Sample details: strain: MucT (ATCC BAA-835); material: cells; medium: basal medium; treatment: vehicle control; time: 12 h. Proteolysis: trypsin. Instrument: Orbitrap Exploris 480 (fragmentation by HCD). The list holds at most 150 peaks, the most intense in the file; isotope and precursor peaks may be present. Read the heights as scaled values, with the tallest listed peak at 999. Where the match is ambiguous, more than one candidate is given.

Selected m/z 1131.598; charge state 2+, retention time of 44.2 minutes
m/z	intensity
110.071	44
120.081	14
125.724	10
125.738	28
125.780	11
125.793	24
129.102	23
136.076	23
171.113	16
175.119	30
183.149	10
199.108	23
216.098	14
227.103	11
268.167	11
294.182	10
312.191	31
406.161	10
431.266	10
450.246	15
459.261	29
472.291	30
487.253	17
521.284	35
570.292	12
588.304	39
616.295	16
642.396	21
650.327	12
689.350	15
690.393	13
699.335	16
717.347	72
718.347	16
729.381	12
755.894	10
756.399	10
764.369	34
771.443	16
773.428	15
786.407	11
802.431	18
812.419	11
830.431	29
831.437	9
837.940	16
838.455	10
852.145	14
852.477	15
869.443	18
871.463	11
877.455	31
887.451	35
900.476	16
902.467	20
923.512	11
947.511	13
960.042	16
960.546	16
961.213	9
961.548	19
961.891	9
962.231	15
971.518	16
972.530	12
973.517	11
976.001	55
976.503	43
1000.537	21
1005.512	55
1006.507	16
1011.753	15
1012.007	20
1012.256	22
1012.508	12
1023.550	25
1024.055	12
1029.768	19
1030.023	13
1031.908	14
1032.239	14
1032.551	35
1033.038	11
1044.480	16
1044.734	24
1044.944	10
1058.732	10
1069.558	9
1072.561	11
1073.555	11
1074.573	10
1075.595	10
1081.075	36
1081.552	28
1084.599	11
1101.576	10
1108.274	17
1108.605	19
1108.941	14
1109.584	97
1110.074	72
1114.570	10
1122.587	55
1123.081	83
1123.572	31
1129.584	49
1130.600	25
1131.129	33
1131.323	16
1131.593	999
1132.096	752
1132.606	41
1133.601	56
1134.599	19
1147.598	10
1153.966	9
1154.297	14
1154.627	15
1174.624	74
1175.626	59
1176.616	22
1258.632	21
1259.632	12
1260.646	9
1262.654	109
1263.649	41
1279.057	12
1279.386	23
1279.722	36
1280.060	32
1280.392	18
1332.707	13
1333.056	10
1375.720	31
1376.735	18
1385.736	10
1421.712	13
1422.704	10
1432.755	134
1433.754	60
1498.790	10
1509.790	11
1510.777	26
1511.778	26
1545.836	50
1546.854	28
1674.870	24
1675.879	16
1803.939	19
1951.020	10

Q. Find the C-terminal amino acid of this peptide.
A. Arginine (R)

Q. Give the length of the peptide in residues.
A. Length: 19 residues.

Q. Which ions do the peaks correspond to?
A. y1 +R at 175.119, y3 +FQ at 450.246, y4 +A at 521.284, y5 +E at 650.327, y6 +N at 764.369, y7 +I at 877.455, y8 +Q at 1005.512, y9 +K at 1133.601, y10 +E at 1262.654, y12 +GI at 1432.755, y13 +L at 1545.836, y13²⁺ at 773.428, y14 +E at 1674.870, y14²⁺ at 837.940, y15 +E at 1803.939, y15²⁺ at 902.467, y16²⁺ +F at 976.001, y17²⁺ +I at 1032.551, y18²⁺ +P at 1081.075, b2 +TP at 199.108, b3 +I at 312.191, b4 +F at 459.261, b5 +E at 588.304, b6 +E at 717.347, b7 +L at 830.431, b8 +G at 887.451, b9 +I at 1000.537, b10 +E at 1129.584, b12 +KQ at 1385.736, b15²⁺ +INE at 871.463, y18-NH3²⁺ at 1072.561, b3-H2O at 294.182, b5-H2O at 570.292, b6-H2O at 699.335, b7-H2O at 812.419, b8-H2O at 869.443, a2 at 171.113, a4 at 431.266, a6 at 689.350, a7 at 802.431, precursor-H2O²⁺ at 1122.587, precursor-NH3²⁺ at 1123.081, precursor²⁺ at 1131.593, int FEE at 406.161, int PIFE at 487.253, int PIFEE at 616.295, int PIFEEL at 729.381, immonium F at 120.081, b6 iso1 at 718.347, b7 iso1 at 831.437, y16²⁺ iso1 at 976.503, y8 iso1 at 1006.507, precursor²⁺ iso1 at 1132.096, precursor²⁺ iso2 at 1132.606, y9 iso1 at 1134.599, y10 iso1 at 1263.649, y12 iso1 at 1433.754, y14 iso1 at 1675.879

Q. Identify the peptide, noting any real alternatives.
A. TPIFEELGIEKQINEAFQR
Confidence in the match: high, 99%